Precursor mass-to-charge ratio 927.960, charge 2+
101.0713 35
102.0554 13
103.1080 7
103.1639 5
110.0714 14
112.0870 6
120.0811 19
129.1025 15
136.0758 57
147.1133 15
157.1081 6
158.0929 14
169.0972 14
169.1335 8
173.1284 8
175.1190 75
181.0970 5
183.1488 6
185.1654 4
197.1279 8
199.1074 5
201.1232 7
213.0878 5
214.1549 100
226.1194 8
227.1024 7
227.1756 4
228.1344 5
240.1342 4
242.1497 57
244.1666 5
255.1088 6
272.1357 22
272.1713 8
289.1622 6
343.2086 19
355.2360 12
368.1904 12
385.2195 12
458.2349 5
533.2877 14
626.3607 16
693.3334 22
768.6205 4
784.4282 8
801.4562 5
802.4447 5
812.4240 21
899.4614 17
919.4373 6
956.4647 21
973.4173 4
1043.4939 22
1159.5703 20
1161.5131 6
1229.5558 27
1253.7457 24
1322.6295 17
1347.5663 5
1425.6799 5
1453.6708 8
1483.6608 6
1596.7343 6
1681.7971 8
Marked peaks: 175.1190 y1 | 289.1622 y2 | 533.2877 y4 | 956.4647 y7 | 1043.4939 y8 | 1229.5558 y10 | 693.3334 y11²⁺ | 242.1497 b2 | 355.2360 b3 | 626.3607 b5 | 812.4240 b7 | 899.4614 b8 | 1159.5703 b10 | 1322.6295 b11 | 1453.6708 b12 | 157.1081 y1-H2O | 158.0929 y1-NH3 | 272.1357 y2-NH3 | 385.2195 y3-NH3 | 1483.6608 y12-NH3 | 1596.7343 y13-NH3 | 101.0713 a1 | 214.1549 a2 | 784.4282 a7 | 1425.6799 a12 | 919.4373 p-NH3²⁺ | 227.1756 internal LL | 228.1344 internal LN | 102.0554 imm(E) | 112.0870 imm(R-NH3) | 136.0758 imm(Y)
Rank 1: [+57.0215]-ALLDRGESPYYMLNR
How sure: 70%
Observed mass: 1853.905 Da

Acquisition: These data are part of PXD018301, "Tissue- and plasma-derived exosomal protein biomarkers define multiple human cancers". Species listed for the study: Homo sapiens and Mus musculus. The study profiles the proteome of exosomes and exomeres from cancer cell lines, tissue explants, plasma and other bodily fluids to find pan-exosome markers and cancer-specific exosomal protein biomarkers. Experimental condition: strain: Pan02 (pancreatic cancer cell line); material: exosomes from cell culture supernatant; extract: sequential ultracentrifugation, tryptic digest. enzyme=trypsin. Dissociation method: HCD.